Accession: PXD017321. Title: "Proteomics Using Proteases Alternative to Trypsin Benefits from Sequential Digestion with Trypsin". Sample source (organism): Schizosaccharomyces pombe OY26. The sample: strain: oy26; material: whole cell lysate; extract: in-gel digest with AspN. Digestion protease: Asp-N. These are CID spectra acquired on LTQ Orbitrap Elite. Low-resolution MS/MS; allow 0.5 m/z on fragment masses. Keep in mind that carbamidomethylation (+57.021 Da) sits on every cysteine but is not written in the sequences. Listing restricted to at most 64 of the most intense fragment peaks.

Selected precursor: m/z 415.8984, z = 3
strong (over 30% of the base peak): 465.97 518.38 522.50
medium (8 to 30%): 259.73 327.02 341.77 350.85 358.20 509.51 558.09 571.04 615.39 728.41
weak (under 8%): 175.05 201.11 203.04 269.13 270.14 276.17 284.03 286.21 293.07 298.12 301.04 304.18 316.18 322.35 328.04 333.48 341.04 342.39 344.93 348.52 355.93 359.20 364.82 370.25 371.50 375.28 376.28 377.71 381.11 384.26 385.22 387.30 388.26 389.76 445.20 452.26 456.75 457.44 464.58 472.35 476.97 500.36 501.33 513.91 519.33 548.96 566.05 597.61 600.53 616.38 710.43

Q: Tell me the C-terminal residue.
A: Threonine, written T.

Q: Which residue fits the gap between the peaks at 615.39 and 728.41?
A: The gap comes to 113.02. The residue that fits is leucine or isoleucine (L/I), residue mass 113.08.

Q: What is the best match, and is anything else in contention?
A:
  DSINKGILERT, almost certain

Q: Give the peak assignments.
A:
* 276.17 = y2+ +RT
* 518.38 = y4+ +LE
* 259.73 = y4++
* 465.97 = y8++
* 522.50 = y9++ +I
* 203.04 = b2+ +DS
* 558.09 = b5+ +INK
* 615.39 = b6+ +G
* 728.41 = b7+ +I
* 175.05 = a2+
* 519.33 = y4+ isotope
* 616.38 = b6+ isotope

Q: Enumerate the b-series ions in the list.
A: b2, b5, b6 and b7.

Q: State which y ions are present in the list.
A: y2, y4, y8 and y9.